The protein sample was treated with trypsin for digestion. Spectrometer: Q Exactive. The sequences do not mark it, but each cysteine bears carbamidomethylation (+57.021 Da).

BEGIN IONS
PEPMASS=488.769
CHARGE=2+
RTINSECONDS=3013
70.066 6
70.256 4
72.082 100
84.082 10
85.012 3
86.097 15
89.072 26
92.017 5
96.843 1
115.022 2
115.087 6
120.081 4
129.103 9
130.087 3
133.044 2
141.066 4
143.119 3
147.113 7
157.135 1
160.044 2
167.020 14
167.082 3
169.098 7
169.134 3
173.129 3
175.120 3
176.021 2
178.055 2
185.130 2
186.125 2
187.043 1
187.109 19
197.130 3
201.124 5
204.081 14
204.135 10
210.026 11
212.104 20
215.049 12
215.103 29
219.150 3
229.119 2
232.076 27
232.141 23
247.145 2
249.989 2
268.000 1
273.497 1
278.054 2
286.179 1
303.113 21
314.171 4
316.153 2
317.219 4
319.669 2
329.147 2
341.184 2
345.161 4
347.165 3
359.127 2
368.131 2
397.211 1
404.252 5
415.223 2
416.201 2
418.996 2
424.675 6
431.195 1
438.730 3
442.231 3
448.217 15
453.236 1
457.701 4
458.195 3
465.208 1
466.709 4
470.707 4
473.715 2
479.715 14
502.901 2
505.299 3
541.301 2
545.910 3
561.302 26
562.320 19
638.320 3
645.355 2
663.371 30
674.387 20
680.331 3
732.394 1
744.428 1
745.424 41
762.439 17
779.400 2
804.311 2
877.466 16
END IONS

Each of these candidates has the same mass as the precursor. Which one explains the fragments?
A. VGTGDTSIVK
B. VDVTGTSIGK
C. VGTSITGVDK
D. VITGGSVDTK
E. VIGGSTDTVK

Answer: B (VDVTGTSIGK). Counting the matched b and y ions gives 2 for A, 12 for B, 2 for C, 2 for D and 2 for E.

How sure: 0.99
Peak annotations: imm. V 72.082, imm. K-NH3 84.082, imm. L/I 86.097, y1-H2O 129.103, y1-NH3 130.087, y1 147.113, int. VT-CO 173.129, y2-H2O 186.125, a2 187.109, int. VT 201.124, y2 204.135, b2 215.103, a3 286.179, b3 314.171, int. DVT 316.153, y3 317.219, b4-H2O 397.211, y4 404.252, b4 415.223, y5 505.299, y6 562.320, y7-H2O 645.355, y7 663.371, y8-H2O 744.428, y8 762.439, y9 877.466
Probable co-eluting peptide: ACALITDGR, 2+, precursor 488.75. Ions: y1 175.120, b2 232.076, y2 232.141, b3 303.113, b4 416.201, y4 448.217, y5 561.302, y6 674.387, y7 745.424